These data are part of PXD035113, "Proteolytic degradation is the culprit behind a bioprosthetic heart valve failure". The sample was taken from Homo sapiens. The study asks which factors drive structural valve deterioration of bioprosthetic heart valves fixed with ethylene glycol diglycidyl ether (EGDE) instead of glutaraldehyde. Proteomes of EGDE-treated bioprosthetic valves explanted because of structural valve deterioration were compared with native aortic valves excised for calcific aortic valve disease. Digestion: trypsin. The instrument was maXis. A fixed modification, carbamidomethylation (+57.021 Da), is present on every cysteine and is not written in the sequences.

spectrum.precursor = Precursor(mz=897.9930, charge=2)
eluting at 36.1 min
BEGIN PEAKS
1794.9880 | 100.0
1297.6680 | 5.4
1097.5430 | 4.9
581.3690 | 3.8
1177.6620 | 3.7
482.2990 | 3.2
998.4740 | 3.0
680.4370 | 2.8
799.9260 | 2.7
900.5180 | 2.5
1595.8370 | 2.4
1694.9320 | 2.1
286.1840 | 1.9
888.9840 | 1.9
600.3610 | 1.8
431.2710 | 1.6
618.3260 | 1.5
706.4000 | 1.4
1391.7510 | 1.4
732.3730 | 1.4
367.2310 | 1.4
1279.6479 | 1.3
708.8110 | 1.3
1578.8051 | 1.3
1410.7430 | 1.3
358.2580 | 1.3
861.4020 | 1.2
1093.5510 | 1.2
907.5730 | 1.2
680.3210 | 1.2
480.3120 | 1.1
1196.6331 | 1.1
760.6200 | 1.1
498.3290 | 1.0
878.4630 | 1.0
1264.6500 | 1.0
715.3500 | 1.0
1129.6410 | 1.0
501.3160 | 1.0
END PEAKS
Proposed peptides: {"VVSVLTVVHQDWLN(+0.98)GK": "90%"}
Modified residues: deamidation on N14; Mass error: +2.2 ppm; Explained intensity: 78%; Backbone bonds with an ion: 5 of 15; Protein: Immunoglobulin heavy constant gamma 2 (IGHG2, P01859); Location: 181-196; Organism: Homo sapiens
Peak labels: prec 1794.9880, y11 1297.6680, y9 1097.5430, b6-H2O 581.3690, b11 1177.6620, y8 998.4740, b7-H2O 680.4370, prec-H2O++ 888.9840, y5 618.3260, b4-H2O 367.2310, y11-H2O 1279.6479, y12 1410.7430, b5 498.3290, y6-H2O 715.3500